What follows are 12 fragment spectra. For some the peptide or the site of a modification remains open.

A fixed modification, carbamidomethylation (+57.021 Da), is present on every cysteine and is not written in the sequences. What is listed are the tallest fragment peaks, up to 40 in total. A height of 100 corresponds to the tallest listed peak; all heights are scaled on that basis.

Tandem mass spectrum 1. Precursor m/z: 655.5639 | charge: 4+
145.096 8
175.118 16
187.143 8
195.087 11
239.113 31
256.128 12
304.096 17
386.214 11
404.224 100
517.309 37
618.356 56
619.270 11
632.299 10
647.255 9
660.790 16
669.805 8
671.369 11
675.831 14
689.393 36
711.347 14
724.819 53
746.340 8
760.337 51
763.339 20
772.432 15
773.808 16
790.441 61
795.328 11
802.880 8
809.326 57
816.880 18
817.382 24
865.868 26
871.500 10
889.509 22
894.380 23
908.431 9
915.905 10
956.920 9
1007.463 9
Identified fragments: 175.118 y1 +R; 404.224 y4 +GTA; 517.309 y5 +L; 618.356 y6 +T; 689.393 y7 +A; 790.441 y8 +T; 889.509 y9 +V; 239.113 b2 +TH; 647.255 b6; 619.270 b11 2+; 773.808 b13 2+ +T[Phospho]Q; 809.326 b14 2+ +A; 865.868 b15 2+ +L; 386.214 y4-H2O; 772.432 y8-H2O; 871.500 y9-H2O; 660.790 b12-H3PO4 2+; 724.819 b13-H3PO4 2+; 760.337 b14-H3PO4 2+; 816.880 b15-H3PO4 2+; 956.920 b17-H2O 2+; 195.087 internal-HG; 817.382 b15-H3PO4 2+ isotope
Suggested sequence: THGS[Phospho]ALFTRGET[Phospho]QALVTATLGTAR (0.55); alternatively THGS[Phospho]ALFT[Phospho]RGETQALVTATLGTAR (0.40)
Observed mass: 2618.226 Da

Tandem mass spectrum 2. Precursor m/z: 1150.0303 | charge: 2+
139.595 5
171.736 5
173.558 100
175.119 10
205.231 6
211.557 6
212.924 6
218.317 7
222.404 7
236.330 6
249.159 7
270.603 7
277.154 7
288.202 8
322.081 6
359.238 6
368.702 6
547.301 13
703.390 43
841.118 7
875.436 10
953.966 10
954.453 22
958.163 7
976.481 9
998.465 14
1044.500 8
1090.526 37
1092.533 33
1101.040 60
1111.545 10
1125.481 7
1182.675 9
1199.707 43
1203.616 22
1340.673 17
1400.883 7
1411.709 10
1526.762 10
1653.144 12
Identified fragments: 175.119 y1 +R; 288.202 y2 +I; 359.238 y3 +A; 547.301 y5 +GM; 703.390 y7 +GV; 875.436 y9 +GD; 976.481 y10 +T; 1090.526 y11 +N; 1203.616 y12 +I; 1340.673 y13 +H; 1411.709 y14 +A; 277.154 b2 +IY; 1044.500 y20-H3PO4 2+; 998.465 b9-H3PO4; 1111.545 b10-H3PO4; 249.159 a2; 1101.040 precursor-H3PO4 2+
Suggested sequence: IYQS[Phospho]TTNAHINTGDGVGMAIR (0.55); alternatively IYQST[Phospho]TNAHINTGDGVGMAIR (0.25); alternatively IYQSTT[Phospho]NAHINTGDGVGMAIR (0.20)
Observed mass: 2298.046 Da

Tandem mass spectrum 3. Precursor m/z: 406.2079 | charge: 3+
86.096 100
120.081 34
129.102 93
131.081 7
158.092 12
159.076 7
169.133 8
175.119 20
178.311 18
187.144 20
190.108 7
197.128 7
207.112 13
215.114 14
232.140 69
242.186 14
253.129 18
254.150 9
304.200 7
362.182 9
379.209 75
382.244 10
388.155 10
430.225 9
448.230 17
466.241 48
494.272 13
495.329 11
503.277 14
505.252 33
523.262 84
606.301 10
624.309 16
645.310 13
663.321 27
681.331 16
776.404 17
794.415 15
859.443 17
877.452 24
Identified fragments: 175.119 y1 +R; 232.140 y2 +G; 379.209 y3 +F; 190.108 y3 2+; 466.241 y4 +S; 523.262 y5 +G; 624.309 y6 +T; 681.331 y7 +G; 794.415 y8 +L; 242.186 b2 +IK; 158.092 y1-NH3; 215.114 y2-NH3; 362.182 y3-NH3; 448.230 y4-H2O; 505.252 y5-H2O; 253.129 y5-H2O 2+; 606.301 y6-H2O; 663.321 y7-H2O; 776.404 y8-H2O; 877.452 y9-H3PO4; 503.277 y10-H3PO4 2+; 495.329 b5-H3PO4; 131.081 internal-GT-CO; 159.076 internal-GT; 86.096 imm(L/I); 120.081 imm(F)
Suggested sequence: IKT[Phospho]LGTGSFGR (0.98)
Chemical formula: C50H86N15O18P
Precursor mass error: +0.5 ppm
Observed mass: 1215.602 Da

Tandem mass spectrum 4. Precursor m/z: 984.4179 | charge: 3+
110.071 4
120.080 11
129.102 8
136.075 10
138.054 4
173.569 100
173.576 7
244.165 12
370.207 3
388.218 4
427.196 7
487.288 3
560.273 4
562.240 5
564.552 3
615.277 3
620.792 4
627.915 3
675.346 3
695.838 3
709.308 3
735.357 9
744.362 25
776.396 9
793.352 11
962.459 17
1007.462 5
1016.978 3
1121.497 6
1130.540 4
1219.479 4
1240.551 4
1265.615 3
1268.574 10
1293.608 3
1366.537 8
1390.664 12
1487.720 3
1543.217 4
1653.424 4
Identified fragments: 244.165 y2 +PK; 388.218 y4 +GS; 487.288 y5 +V; 675.346 y7 +GM; 776.396 y8 +T; 962.459 y10 +GE; 793.352 y15 2+; 1219.479 b9; 1366.537 b10 +F; 129.102 y1-H2O; 370.207 y4-H2O; 1130.540 y12-H3PO4; 1293.608 y13-H3PO4; 1390.664 y14-H3PO4; 695.838 y14-H3PO4 2+; 1487.720 y15-H3PO4; 744.362 y15-H3PO4 2+; 560.273 b5-H3PO4; 1007.462 b8-H3PO4; 1121.497 b9-H3PO4; 1268.574 b10-H3PO4; 562.240 internal-FHYN; 110.071 imm(H); 120.080 imm(F); 136.075 imm(Y)
Suggested sequence: T[Phospho]DTFLFHYNFPPYS[Phospho]VGETGMVGSPK (0.65); alternatively TDT[Phospho]FLFHYNFPPYS[Phospho]VGETGMVGSPK (0.35)
Observed mass: 2950.232 Da

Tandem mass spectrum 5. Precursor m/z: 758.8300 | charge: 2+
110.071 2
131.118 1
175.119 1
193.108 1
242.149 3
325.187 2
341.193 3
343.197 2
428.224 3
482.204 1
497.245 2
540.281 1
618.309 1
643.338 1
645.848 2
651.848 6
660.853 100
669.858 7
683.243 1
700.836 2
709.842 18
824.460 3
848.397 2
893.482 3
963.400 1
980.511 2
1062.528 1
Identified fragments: 175.119 y1 +R; 242.149 b2 +LQ; 343.197 b3 +T; 824.460 b7; 341.193 y3-H3PO4; 428.224 y4-H3PO4; 963.400 y8-H3PO4; 482.204 y8-H3PO4 2+; 325.187 b3-H2O; 893.482 b8-H3PO4; 980.511 b9-H3PO4; 709.842 precursor-H3PO4 2+
Suggested sequence: LQTLPRDS[Phospho]SPS[Phospho]R (0.60); alternatively LQTLPRDS[Phospho]S[Phospho]PSR (0.20); alternatively LQTLPRDSS[Phospho]PS[Phospho]R (0.20)
Observed mass: 1515.645 Da

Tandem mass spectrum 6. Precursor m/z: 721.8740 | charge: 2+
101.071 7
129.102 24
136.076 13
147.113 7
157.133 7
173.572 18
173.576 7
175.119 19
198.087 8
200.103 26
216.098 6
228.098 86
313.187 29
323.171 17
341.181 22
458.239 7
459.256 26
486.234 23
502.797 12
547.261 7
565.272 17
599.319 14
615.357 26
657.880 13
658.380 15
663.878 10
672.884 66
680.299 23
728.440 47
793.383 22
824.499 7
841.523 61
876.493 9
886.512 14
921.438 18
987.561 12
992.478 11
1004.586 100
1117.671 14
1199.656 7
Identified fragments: 147.113 y1 +K; 459.256 y4 +PTN; 615.357 y5 +R; 728.440 y6 +L; 841.523 y7 +L; 1004.586 y8 +Y; 502.797 y8 2+; 1117.671 y9 +I; 129.102 y1-H2O; 824.499 y7-NH3; 987.561 y8-NH3; 228.098 b3-H3PO4; 341.181 b4-H3PO4; 886.512 b8-H3PO4; 672.884 precursor-H3PO4 2+; 198.087 internal-TN-H2O; 216.098 internal-TN; 136.076 imm(Y)
Suggested sequence: SS[Phospho]AIYLLRPTNK (0.55); alternatively S[Phospho]SAIYLLRPTNK (0.40)
Observed mass: 1441.733 Da

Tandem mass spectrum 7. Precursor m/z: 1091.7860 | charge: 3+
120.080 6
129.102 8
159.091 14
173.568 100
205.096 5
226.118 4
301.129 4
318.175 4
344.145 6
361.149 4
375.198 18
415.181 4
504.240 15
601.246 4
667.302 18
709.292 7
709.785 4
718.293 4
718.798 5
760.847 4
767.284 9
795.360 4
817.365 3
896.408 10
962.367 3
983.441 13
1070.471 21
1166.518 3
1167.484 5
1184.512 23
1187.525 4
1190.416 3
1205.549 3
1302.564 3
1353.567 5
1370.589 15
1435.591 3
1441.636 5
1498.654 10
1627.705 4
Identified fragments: 318.175 y3 +GNK; 375.198 y4 +G; 504.240 y5 +E; 667.302 y6 +Y; 795.360 y7 +Q; 896.408 y8 +T; 983.441 y9 +S; 1070.471 y10 +S; 1184.512 y11 +N; 1370.589 y12 +W; 1441.636 y13 +A; 1498.654 y14 +G; 1627.705 y15 +E; 205.096 b2 +FG; 1190.416 b11; 767.284 b14 2+ +IDD; 129.102 y1-H2O; 1167.484 y11-NH3; 1353.567 y12-NH3; 1187.525 y22-NH3 2+; 361.149 b4-H3PO4; 1435.591 b14-H3PO4; 718.293 b14-H3PO4 2+; 301.129 internal-WN; 344.145 internal-IDD; 415.181 internal-AIDD; 120.080 imm(F); 159.091 imm(W); 718.798 b14-H3PO4 2+ isotope
Suggested sequence: FGS[Phospho]SIS[Phospho]GSHVAIDDIEGAWNSSTQYEGGNK (0.25); alternatively FGSS[Phospho]IS[Phospho]GSHVAIDDIEGAWNSSTQYEGGNK (0.25); alternatively FGSS[Phospho]ISGS[Phospho]HVAIDDIEGAWNSSTQYEGGNK (0.20); alternatively FGS[Phospho]SISGS[Phospho]HVAIDDIEGAWNSSTQYEGGNK (0.20)
Observed mass: 3272.336 Da

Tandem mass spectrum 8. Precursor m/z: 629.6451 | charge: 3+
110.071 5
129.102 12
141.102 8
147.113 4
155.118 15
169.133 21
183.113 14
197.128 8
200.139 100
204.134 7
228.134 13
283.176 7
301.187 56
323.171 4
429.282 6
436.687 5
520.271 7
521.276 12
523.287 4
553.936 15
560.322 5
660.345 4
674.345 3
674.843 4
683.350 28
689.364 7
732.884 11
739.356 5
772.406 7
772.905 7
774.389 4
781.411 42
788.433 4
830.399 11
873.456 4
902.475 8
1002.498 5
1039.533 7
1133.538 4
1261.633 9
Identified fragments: 147.113 y1 +K; 204.134 y2 +G; 301.187 y3 +P; 429.282 y4 +K; 560.322 y5 +M; 689.364 y6 +E; 788.433 y7 +V; 902.475 y8 +N; 1039.533 y9 +H; 520.271 y9 2+; 830.399 y15 2+; 553.936 y15 3+; 228.134 b2 +NI; 129.102 y1-H2O; 283.176 y3-H2O; 683.350 y13-H3PO4 2+; 732.884 y14-H3PO4 2+; 781.411 y15-H3PO4 2+; 200.139 a2; 169.133 internal-PV-CO; 197.128 internal-PV; 110.071 imm(H)
Suggested sequence: NIPVGS[Phospho]TVHNVEMKPGK (0.75); alternatively NIPVGST[Phospho]VHNVEMKPGK (0.20)
Observed mass: 1885.913 Da

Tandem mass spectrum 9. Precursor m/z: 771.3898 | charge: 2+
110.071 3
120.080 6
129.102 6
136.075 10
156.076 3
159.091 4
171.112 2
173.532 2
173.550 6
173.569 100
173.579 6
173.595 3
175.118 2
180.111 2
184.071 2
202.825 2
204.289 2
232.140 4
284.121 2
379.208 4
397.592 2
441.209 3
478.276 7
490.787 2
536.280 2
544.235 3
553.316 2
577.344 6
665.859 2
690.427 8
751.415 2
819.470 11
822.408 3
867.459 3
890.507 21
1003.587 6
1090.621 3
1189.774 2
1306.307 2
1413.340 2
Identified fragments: 175.118 y1 +R; 232.140 y2 +G; 379.208 y3 +F; 478.276 y4 +V; 577.344 y5 +V; 690.427 y6 +L; 819.470 y7 +E; 890.507 y8 +A; 1003.587 y9 +L; 1090.621 y10 +S; 171.112 b2 +LG; 665.859 y13-H3PO4 2+; 441.209 b5-H3PO4; 867.459 b9-H3PO4; 120.080 imm(F)
Suggested sequence: LGS[Phospho]NSLAELVVFGR (0.90); alternatively LGSNS[Phospho]LAELVVFGR (0.05)
Chemical formula: C65H109N18O23P
Precursor mass error: -0.0 ppm
Observed mass: 1540.765 Da

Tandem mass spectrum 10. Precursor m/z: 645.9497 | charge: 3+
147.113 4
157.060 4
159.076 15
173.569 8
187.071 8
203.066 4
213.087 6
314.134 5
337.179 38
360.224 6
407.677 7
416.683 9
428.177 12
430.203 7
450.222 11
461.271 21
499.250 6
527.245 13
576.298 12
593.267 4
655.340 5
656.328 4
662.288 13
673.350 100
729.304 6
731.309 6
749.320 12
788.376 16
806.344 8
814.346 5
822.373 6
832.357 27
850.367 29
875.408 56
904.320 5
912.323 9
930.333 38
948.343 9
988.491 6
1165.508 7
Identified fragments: 147.113 y1 +K; 360.224 y3 +NV; 461.271 y4 +T; 576.298 y5 +D; 673.350 y6 +P; 337.179 y6 2+; 788.376 y7 +D; 875.408 y8 +S; 988.491 y9 +I; 187.071 b2 +DA; 430.203 b4 +SR; 593.267 b5 +Y; 948.343 b8 +S[Phospho]ST; 655.340 y6-H2O; 656.328 y6-NH3; 662.288 b6-H3PO4; 749.320 b7-H3PO4; 850.367 b8-H3PO4; 930.333 b8-H2O; 1165.508 b11-H3PO4; 159.076 a2; 203.066 internal-SD; 213.087 internal-DP; 314.134 internal-PDT; 428.177 internal-PDTN; 527.245 internal-PDTNV
Suggested sequence: DASRYS[Phospho]STISDPDTNVK (0.85); alternatively DASRYSS[Phospho]TISDPDTNVK (0.10)
Chemical formula: C76H123N22O35P
Precursor mass error: +0.7 ppm
Observed mass: 1934.827 Da

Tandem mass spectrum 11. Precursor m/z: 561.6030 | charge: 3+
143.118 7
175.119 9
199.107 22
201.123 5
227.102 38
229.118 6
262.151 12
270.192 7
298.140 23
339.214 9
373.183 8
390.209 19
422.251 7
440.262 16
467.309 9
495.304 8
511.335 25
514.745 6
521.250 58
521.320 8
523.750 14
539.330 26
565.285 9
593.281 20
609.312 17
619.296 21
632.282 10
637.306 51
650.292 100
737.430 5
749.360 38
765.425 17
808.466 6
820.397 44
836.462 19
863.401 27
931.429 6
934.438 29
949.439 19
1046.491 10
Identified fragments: 175.119 y1 +R; 262.151 y2 +S; 390.209 y3 +Q; 521.250 y4 +M; 650.292 y5 +E; 749.360 y6 +V; 820.397 y7 +A; 949.439 y8 +E; 1046.491 y9 +P; 523.750 y9 2+; 270.192 b2 +RI; 637.306 b5 +S[Phospho]TV; 863.401 b7 +PE; 934.438 b8 +A; 373.183 y3-NH3; 632.282 y5-H2O; 931.429 y8-H2O; 514.745 y9-H2O 2+; 339.214 b3-H3PO4; 440.262 b4-H3PO4; 539.330 b5-H3PO4; 619.296 b5-H2O; 765.425 b7-H3PO4; 836.462 b8-H3PO4; 609.312 a5; 199.107 internal-PE-CO; 201.123 internal-TV; 227.102 internal-PE; 229.118 internal-VE; 298.140 internal-PEA
Suggested sequence: RIS[Phospho]TVPEAVEMQSR (0.95)
Chemical formula: C66H116N21O26PS
Precursor mass error: +0.8 ppm
Observed mass: 1681.787 Da

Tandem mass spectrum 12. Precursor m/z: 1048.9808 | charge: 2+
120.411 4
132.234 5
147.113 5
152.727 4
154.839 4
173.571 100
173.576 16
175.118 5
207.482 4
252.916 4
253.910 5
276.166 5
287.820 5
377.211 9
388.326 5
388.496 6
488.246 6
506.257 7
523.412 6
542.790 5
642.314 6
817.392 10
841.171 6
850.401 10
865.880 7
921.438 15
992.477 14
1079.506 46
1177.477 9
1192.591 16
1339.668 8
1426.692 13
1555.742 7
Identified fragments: 175.118 y1 +R; 276.166 y2 +T; 377.211 y3 +T; 506.257 y4 +E; 1177.477 y10; 488.246 y4-H2O; 850.401 y7-H3PO4; 921.438 y8-H3PO4; 992.477 y9-H3PO4; 1079.506 y10-H3PO4; 1192.591 y11-H3PO4; 1339.668 y12-H3PO4; 1426.692 y13-H3PO4; 1555.742 y14-H3PO4; 642.314 b7-H2O
Suggested sequence: ASLATESFISAAS[Phospho]FQETTR (0.98)
Chemical formula: C87H138N23O35P
Precursor mass error: +0.3 ppm
Observed mass: 2095.947 Da

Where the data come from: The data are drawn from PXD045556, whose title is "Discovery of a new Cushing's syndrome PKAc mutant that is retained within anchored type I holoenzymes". The study's record names Escherichia coli and Homo sapiens. Purified recombinant PKAc was reduced, alkylated and digested with trypsin (or elastase), then cleaned up on SCX stage tips. Nano-LC on an Easy-Spray C18 column, 60-min gradient, Orbitrap Fusion with HCD data-dependent MS/MS.